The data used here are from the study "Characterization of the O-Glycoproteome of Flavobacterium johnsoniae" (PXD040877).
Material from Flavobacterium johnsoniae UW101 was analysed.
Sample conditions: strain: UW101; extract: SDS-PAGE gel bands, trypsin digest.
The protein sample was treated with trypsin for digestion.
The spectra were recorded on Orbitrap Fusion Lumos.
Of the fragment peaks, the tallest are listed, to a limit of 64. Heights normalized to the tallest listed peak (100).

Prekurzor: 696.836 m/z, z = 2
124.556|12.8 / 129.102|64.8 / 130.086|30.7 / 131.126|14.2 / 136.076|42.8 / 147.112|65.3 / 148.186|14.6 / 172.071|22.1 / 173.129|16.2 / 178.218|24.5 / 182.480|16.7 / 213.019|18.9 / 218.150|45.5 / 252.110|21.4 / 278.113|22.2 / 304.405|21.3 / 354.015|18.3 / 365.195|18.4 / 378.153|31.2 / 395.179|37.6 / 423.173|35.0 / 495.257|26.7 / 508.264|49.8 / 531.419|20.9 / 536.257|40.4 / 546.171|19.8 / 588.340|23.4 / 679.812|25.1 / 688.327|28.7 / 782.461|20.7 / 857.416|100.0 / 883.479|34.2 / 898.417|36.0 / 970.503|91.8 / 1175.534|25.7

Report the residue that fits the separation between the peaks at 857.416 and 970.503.
Spacing 113.087 -> leucine or isoleucine (L/I), residue mass 113.084.

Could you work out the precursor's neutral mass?
1391.657 Da = 2 × (m/z − 1.00728).

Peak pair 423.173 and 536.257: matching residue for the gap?
The gap equals 113.084 and corresponds to leucine or isoleucine (L/I), which has a residue mass of 113.084.

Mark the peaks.
m/z 129.102: y1-H2O
m/z 130.086: y1-NH3
m/z 136.076: imm. Y
m/z 147.112: y1
m/z 172.071: b2
m/z 218.150: y2
m/z 252.110: internal NH
m/z 278.113: internal NY
m/z 365.195: internal NHL
m/z 395.179: a4
m/z 423.173: b4
m/z 495.257: y4
m/z 508.264: a5
m/z 536.257: b5
m/z 688.327: precursor-NH3++
m/z 857.416: y7
m/z 898.417: b8
m/z 970.503: y8
m/z 1175.534: b10

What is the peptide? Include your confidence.
GNNHLTFNYNAK [confident, 99%]

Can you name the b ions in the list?
b2, b4, b5, b8 and b10.

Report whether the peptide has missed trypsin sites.
Missed sites: 0.

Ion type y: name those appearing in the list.
y1, y2, y4, y7 and y8.

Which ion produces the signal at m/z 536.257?
It is b5 at m/z 536.257: the first 5 residues (GNNHL), charge 1+.